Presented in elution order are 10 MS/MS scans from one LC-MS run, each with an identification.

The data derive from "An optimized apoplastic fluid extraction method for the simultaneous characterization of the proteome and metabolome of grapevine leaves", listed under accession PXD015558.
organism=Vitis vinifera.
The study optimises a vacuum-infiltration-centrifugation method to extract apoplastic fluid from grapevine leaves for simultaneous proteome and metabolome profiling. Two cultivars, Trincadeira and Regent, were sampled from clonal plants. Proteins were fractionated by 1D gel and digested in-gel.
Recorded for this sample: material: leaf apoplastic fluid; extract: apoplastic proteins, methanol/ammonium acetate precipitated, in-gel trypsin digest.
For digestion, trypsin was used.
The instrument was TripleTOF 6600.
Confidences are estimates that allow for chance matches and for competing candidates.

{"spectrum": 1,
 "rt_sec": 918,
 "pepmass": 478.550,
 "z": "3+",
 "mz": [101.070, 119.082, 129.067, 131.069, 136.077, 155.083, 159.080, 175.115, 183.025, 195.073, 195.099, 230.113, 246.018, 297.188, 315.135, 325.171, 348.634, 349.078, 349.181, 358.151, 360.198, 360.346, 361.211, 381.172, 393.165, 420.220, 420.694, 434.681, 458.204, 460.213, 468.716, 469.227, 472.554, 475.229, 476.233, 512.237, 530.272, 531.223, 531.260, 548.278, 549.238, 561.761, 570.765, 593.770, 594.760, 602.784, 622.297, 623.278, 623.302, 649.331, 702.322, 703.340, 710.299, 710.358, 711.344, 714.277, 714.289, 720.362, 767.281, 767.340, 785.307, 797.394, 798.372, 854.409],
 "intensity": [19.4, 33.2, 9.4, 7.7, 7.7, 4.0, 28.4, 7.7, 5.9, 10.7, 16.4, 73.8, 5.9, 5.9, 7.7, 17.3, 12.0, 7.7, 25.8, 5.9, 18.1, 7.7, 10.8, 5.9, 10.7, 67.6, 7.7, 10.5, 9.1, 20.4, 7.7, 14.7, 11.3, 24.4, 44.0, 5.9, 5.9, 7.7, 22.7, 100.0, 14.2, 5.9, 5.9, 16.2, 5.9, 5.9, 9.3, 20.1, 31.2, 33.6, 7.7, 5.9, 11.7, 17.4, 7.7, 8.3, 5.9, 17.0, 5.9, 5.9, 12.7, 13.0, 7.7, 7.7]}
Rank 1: TQYSSM[+15.9949]ATQASSR
Assignment confidence: 99%
Ions assigned: 175.115 -> y1, 349.181 -> y3, 420.220 -> y4, 548.278 -> y5, 649.331 -> y6, 325.171 -> y6^2, 720.362 -> y7, 602.784 -> y11^2, 230.113 -> b2, 393.165 -> b3, 714.277 -> b6, 785.307 -> b7, 530.272 -> y5-H2O, 531.260 -> y5-NH3, 703.340 -> y7-NH3, 468.716 -> y9-H2O^2, 512.237 -> y10-H2O^2, 570.765 -> y11-CH4SO^2, 593.770 -> y11-H2O^2, 549.238 -> b5-H2O, 767.281 -> b7-H2O, 472.554 -> p-H2O^3, 159.080 -> int. AS, 101.070 -> immonium Q, 136.077 -> immonium Y

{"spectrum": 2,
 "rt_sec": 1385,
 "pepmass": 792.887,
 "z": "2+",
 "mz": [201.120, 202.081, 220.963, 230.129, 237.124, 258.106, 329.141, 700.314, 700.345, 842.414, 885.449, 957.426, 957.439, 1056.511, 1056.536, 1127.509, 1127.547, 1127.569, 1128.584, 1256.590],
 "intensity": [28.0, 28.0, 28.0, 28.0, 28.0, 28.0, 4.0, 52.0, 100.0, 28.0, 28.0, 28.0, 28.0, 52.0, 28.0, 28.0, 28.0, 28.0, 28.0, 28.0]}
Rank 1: TVQEAVDAAPANAGDR
Assignment confidence: 90%
Ions assigned: 700.345 -> y7, 842.414 -> y9, 957.439 -> y10, 1056.511 -> y11, 1127.547 -> y12, 1256.590 -> y13, 258.106 -> int. QE, 329.141 -> int. QEA

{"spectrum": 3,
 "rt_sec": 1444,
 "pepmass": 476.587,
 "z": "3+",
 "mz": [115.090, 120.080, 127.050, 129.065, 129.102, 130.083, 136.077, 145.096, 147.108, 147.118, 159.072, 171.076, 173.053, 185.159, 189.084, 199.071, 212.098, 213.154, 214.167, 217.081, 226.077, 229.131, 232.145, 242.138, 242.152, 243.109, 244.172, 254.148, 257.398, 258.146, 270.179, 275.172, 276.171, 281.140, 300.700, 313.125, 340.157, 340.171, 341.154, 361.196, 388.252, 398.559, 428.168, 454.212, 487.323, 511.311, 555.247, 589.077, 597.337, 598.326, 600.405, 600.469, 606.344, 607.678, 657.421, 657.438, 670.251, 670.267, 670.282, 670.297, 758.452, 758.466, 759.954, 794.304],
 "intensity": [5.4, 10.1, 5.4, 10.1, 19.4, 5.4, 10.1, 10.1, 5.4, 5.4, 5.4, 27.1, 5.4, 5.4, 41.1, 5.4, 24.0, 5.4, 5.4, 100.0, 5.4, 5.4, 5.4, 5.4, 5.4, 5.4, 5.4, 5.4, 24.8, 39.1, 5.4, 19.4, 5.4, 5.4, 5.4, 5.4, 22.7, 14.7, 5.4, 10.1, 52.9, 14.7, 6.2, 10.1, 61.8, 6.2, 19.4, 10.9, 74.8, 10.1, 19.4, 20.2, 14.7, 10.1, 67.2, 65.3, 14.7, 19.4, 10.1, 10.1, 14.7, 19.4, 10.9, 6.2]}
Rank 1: TDPNQNTGIVIQK
Assignment confidence: 99%
Ions assigned: 147.118 -> y1, 275.172 -> y2, 388.252 -> y3, 487.323 -> y4, 244.172 -> y4^2, 600.405 -> y5, 300.700 -> y5^2, 657.421 -> y6, 758.466 -> y7, 606.344 -> y11^2, 217.081 -> b2, 428.168 -> b4, 670.282 -> b6, 129.102 -> y1-H2O, 130.083 -> y1-NH3, 258.146 -> y2-NH3, 597.337 -> y11-H2O^2, 199.071 -> b2-H2O, 189.084 -> a2, 212.098 -> int. PN, 242.152 -> int. IQ, 243.109 -> int. NQ, 270.179 -> int. GIV, 340.157 -> int. PNQ, 555.247 -> int. PNQNT, 276.171 -> y2+i

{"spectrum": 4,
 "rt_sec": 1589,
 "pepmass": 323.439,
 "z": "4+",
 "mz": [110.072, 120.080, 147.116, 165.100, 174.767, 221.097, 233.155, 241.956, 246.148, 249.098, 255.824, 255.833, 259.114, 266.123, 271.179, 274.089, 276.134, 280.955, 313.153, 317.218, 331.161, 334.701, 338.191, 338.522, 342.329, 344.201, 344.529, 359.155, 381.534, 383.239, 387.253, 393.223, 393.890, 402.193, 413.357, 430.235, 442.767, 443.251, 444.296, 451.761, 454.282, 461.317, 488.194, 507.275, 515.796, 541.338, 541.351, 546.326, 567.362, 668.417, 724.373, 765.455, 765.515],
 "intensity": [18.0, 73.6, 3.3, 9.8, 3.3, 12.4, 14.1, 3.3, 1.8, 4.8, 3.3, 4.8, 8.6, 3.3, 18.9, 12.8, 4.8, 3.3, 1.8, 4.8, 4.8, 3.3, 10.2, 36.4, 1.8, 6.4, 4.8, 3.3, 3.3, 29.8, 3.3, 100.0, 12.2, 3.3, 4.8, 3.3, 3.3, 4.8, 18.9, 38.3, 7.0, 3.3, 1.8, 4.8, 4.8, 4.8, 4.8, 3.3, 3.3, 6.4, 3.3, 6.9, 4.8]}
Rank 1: LFQHPTLHGLK
Assignment confidence: 99%
Ions assigned: 147.116 -> y1, 317.218 -> y3, 454.282 -> y4, 567.362 -> y5, 668.417 -> y6, 334.701 -> y6^2, 765.455 -> y7, 383.239 -> y7^2, 255.824 -> y7^3, 451.761 -> y8^2, 515.796 -> y9^2, 344.201 -> y9^3, 393.223 -> y10^3, 724.373 -> b6, 344.529 -> b9^3, 442.767 -> y8-H2O^2, 443.251 -> y8-NH3^2, 507.275 -> b9-H2O^2, 266.123 -> int. QH, 276.134 -> int. FQ, 110.072 -> immonium H, 120.080 -> immonium F

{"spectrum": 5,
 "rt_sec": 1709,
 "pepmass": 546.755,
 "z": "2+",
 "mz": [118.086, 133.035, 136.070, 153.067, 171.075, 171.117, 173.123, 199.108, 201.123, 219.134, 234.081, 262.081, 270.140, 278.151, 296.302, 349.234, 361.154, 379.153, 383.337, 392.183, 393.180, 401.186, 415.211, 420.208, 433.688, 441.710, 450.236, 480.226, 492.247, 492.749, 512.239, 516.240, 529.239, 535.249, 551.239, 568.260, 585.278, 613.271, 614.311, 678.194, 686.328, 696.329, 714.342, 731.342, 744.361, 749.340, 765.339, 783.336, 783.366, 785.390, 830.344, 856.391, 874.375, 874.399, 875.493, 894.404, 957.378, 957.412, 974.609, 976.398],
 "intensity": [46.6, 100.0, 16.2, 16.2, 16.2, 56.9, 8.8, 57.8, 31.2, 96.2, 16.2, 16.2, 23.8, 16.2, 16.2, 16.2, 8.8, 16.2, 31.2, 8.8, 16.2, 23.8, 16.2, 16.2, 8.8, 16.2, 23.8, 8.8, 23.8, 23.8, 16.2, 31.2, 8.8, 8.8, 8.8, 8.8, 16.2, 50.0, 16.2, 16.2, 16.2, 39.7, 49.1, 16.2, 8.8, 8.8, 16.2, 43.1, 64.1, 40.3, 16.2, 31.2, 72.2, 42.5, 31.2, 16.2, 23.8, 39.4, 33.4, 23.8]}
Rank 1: TPPPGYTC[+57.0215]TV
Assignment confidence: 99%
Ions assigned: 118.086 -> y1, 219.134 -> y2, 894.404 -> y8, 199.108 -> b2, 450.236 -> b5, 714.342 -> b7, 874.375 -> b8, 201.123 -> y2-H2O, 361.154 -> y3-H2O, 278.151 -> b3-H2O, 696.329 -> b7-H2O, 957.412 -> b9-H2O, 516.240 -> int. PPGYT

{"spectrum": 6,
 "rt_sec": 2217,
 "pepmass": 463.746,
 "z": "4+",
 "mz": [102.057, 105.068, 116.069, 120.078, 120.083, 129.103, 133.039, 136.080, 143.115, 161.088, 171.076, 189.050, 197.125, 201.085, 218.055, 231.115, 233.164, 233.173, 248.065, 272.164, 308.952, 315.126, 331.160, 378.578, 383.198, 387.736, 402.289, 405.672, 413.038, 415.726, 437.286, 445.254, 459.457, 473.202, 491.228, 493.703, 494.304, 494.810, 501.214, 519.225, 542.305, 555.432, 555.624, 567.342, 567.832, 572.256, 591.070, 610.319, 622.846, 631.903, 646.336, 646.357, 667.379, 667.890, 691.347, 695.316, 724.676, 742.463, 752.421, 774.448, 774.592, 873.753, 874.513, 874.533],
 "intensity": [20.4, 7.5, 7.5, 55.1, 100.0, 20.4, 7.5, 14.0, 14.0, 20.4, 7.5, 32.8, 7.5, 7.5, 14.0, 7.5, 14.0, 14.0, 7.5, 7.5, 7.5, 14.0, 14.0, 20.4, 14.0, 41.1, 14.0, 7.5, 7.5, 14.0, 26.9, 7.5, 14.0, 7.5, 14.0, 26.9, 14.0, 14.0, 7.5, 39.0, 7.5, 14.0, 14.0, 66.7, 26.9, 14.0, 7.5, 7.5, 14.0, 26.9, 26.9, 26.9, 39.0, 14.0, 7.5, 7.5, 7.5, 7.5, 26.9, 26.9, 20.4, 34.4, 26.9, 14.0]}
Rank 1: TSC[+57.0215]GLAEFIVKDEVRK
Assignment confidence: 90%
Ions assigned: 402.289 -> y3, 646.357 -> y5, 774.448 -> y6, 387.736 -> y6^2, 567.342 -> y9^2, 667.379 -> y11^2, 445.254 -> y11^3, 752.421 -> y13^2, 519.225 -> b5, 129.103 -> y1-H2O, 622.846 -> y10-H2O^2, 171.076 -> b2-H2O, 501.214 -> b5-H2O, 572.256 -> b6-H2O, 161.088 -> a2, 491.228 -> a5, 102.057 -> immonium E, 120.083 -> immonium F, 667.890 -> y11^2+i

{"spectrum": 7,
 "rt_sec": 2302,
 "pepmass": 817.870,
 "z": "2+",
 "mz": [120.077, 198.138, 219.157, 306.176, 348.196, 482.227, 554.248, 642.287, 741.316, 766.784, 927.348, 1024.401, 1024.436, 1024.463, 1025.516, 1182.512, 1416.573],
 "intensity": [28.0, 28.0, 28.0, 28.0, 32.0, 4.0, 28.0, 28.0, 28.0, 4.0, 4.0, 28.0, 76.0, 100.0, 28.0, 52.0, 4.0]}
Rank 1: FASFGTPEGVC[+57.0215]GSYR
Assignment confidence: 90%
Ions assigned: 482.227 -> y4, 642.287 -> y5, 741.316 -> y6, 1024.463 -> y9, 1182.512 -> y11, 1416.573 -> y13, 554.248 -> y10-H2O^2, 120.077 -> a1

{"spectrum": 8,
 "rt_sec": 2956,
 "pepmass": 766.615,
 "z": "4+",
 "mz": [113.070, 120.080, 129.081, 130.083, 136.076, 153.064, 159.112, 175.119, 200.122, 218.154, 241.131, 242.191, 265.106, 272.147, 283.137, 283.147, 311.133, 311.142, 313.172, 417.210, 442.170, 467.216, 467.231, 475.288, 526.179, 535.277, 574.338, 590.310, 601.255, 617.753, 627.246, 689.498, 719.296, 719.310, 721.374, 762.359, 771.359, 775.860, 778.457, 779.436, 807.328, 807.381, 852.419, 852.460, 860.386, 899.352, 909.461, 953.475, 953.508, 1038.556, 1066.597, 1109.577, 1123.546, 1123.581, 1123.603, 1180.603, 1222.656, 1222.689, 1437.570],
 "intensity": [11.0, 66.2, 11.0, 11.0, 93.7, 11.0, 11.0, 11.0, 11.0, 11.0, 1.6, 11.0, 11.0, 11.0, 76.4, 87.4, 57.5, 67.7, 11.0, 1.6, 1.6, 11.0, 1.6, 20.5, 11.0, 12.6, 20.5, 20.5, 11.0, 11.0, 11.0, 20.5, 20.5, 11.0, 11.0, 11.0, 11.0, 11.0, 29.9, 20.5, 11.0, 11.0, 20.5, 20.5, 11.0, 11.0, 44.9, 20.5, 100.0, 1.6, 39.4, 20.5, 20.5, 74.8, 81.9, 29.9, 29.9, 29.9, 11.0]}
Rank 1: DSEGHGTHTASTAAGGLVSM[+15.9949]ASLMGFGLGTAR
Assignment confidence: 90%
Ions assigned: 175.119 -> y1, 574.338 -> y6, 721.374 -> y7, 909.461 -> y9, 1109.577 -> y11, 1180.603 -> y12, 526.179 -> b5, 1437.570 -> b16, 719.310 -> b16^2, 775.860 -> b17^2, 617.753 -> b13-H2O^2, 762.359 -> p-NH3^4, 120.080 -> immonium F

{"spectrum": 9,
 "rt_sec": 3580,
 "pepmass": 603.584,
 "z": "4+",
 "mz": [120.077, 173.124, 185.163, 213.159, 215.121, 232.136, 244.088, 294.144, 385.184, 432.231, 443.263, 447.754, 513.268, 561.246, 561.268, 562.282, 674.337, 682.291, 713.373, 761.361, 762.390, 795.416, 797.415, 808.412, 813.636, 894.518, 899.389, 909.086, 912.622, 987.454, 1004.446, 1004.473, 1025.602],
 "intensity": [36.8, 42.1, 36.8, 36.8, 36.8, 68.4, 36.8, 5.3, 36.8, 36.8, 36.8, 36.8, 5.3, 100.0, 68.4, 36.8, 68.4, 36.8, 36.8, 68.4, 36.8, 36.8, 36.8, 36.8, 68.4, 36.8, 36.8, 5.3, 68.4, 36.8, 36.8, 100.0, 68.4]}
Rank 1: KIAAAADATVLIVGIDQSIEAEGR
Assignment confidence: 90%
Ions assigned: 232.136 -> y2, 432.231 -> y4, 561.268 -> y5, 674.337 -> y6, 761.361 -> y7, 1004.473 -> y9, 1025.602 -> b11, 215.121 -> y2-NH3, 987.454 -> y9-NH3, 795.416 -> b9-H2O, 894.518 -> b10-H2O, 447.754 -> b10-H2O^2, 185.163 -> int. VL-CO, 213.159 -> int. VL

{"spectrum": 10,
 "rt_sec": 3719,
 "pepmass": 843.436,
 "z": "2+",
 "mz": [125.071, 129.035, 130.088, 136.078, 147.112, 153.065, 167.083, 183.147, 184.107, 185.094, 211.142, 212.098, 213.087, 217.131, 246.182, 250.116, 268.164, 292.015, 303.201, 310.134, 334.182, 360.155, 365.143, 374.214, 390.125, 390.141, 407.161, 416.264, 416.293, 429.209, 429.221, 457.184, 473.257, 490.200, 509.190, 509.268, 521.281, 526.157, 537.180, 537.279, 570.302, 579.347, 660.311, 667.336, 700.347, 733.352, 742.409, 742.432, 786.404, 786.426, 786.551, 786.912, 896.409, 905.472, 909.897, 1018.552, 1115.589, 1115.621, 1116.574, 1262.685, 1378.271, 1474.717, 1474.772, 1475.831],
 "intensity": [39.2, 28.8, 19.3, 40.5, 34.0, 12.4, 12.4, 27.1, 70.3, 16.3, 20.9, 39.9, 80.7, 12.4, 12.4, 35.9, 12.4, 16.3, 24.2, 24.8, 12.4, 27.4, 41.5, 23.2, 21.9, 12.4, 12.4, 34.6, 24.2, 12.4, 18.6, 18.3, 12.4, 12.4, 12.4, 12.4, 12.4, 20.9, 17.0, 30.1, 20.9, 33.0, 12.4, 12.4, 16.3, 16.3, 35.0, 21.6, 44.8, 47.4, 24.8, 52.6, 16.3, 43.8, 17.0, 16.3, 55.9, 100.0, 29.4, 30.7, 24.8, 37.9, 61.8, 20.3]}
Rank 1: NPPDFPIYYYLGVK
Assignment confidence: 99%
Ions assigned: 147.112 -> y1, 246.182 -> y2, 303.201 -> y3, 416.293 -> y4, 579.347 -> y5, 742.409 -> y6, 905.472 -> y7, 1018.552 -> y8, 1115.621 -> y9, 1262.685 -> y10, 1474.772 -> y12, 786.404 -> y13^2, 212.098 -> b2, 130.088 -> y1-NH3, 407.161 -> b4-NH3, 184.107 -> a2, 310.134 -> int. PPD, 360.155 -> int. PDF, 490.200 -> int. YYY, 521.281 -> int. FPIY, 667.336 -> int. PPDFPI, 733.352 -> int. PDFPIY, 136.078 -> immonium Y, 786.912 -> y13^2+i